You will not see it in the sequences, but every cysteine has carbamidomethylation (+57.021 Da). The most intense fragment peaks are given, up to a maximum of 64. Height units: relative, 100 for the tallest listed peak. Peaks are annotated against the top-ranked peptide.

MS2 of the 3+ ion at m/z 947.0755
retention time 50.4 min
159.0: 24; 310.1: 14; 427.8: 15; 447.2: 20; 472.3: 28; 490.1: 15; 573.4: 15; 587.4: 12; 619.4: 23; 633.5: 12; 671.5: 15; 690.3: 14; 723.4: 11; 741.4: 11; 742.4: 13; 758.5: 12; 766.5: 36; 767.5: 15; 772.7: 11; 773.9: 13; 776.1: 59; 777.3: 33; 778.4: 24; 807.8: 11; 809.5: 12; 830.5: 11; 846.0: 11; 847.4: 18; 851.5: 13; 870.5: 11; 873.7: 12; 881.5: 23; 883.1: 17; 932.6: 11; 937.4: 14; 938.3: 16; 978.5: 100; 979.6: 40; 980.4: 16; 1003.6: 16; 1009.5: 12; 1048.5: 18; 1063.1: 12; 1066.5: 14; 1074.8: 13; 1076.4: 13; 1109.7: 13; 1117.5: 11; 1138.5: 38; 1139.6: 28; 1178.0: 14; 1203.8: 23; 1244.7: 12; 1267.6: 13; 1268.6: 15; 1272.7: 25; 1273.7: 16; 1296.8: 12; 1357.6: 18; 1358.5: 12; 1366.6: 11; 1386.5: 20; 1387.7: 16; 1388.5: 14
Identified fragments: y4 at 472.3 | y6 +FF at 766.5 | y7 +D at 881.5 | y8 +P at 978.5 | y9 +C at 1138.5 | y10 +E at 1267.6 | b13 at 1386.5 | b15^2 +WE at 851.5 | y5 or b12-H2O^2 at 619.4 | imm W at 159.0 | y6 iso1 at 767.5 | y8 iso1 at 979.6 | y9 iso1 at 1139.6 | b13 iso1 at 1387.7
Hits:
- SPEPLHYDDGSGMWECPDFFPVTR 90%
Mods: only the fixed ones
Formula: C127H175N31O40S2
Calculated mass: 2838.2054 Da
Mass error: -0.3 ppm
Share of listed intensity explained: 35%
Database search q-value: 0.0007
Precursor neutral mass: 2838.205 Da
Residues whose order the peaks leave open: S1-M13, P21-R24

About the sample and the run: Sample from Arabidopsis thaliana. Anti-GFP immunoprecipitation of MAKR5-GFP, SDS-PAGE, in-gel trypsin digestion (5 lane slices for shotgun, or MAKR5 band for phospho analysis); nano-LC C18 on an Orbitrap Fusion, DDA top speed, HCD, ion-trap MS2. Conditions of this sample: treatment: CLE45 peptide; material: roots; dose: 20 nM; time: 3 h treatment; extract: anti-GFP immunoprecipitate, gel lane 15-250 kDa. The protein sample was treated with trypsin for digestion. MS instrument: Orbitrap Fusion. Fragment masses are of low resolution, good to about 0.5 m/z.